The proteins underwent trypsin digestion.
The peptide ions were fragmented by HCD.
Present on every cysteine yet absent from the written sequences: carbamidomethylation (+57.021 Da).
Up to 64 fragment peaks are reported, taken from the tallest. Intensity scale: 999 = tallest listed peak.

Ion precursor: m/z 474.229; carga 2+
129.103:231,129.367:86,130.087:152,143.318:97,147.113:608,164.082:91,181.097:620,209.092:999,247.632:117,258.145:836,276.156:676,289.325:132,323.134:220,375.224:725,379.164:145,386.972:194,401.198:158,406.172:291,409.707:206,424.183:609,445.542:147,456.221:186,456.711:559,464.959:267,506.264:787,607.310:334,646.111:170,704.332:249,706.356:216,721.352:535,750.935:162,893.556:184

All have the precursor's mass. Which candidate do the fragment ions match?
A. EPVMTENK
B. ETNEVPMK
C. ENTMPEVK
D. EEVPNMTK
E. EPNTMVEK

Best fit: E

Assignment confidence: 99%
Peak labels: 129.103 = y1-H2O; 130.087 = y1-NH3; 147.113 = y1; 209.092 = b2-H2O; 258.145 = y2-H2O; 276.156 = y2; 323.134 = b3-H2O; 375.224 = y3; 401.198 = y7-NH3(2+); 409.707 = y7(2+); 424.183 = b4-H2O; 506.264 = y4; 607.310 = y5; 704.332 = y6-NH3; 721.352 = y6